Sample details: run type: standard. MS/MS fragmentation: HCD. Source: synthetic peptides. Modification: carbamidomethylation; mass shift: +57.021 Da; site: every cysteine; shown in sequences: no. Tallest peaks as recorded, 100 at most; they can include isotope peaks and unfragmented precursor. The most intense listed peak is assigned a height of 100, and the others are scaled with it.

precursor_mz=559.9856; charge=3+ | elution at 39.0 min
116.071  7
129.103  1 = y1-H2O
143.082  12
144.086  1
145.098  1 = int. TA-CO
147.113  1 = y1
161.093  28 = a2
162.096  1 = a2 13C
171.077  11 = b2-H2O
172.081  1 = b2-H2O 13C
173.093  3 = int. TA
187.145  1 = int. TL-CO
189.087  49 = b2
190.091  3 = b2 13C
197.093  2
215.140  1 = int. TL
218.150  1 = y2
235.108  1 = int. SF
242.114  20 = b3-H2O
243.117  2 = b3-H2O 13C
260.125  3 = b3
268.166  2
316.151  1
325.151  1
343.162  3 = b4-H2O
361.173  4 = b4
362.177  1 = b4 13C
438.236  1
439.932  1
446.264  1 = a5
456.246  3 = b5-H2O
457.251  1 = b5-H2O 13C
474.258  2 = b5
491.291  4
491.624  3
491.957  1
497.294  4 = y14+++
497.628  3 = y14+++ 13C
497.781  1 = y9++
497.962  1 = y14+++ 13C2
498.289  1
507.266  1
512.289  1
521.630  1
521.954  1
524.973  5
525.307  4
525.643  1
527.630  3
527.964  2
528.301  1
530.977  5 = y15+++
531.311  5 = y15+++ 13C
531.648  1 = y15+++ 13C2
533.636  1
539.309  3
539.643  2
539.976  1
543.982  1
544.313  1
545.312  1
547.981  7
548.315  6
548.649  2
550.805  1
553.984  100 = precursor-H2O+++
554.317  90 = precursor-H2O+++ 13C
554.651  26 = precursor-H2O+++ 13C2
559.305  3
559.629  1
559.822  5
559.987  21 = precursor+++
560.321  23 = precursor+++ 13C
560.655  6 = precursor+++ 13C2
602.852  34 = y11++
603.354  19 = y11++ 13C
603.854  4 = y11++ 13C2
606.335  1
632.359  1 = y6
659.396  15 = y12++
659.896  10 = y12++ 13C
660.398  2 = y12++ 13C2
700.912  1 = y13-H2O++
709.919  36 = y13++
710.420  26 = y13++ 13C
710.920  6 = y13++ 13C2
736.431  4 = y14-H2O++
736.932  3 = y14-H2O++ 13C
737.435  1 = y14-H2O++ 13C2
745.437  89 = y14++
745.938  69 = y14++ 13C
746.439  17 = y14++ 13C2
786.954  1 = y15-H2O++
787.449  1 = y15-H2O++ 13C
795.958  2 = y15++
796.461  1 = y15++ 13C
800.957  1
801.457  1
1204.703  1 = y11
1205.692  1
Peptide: STATLPLSFKEATLAK, probability 90%
Modified residues: none
Molecular formula: C76H128N18O24
Precursor error: +0.0 ppm
Matched intensity: 90%
Bonds covered: 9 of 15
Residues the ladder does not order: P6-L7, S8-K10, E11-L14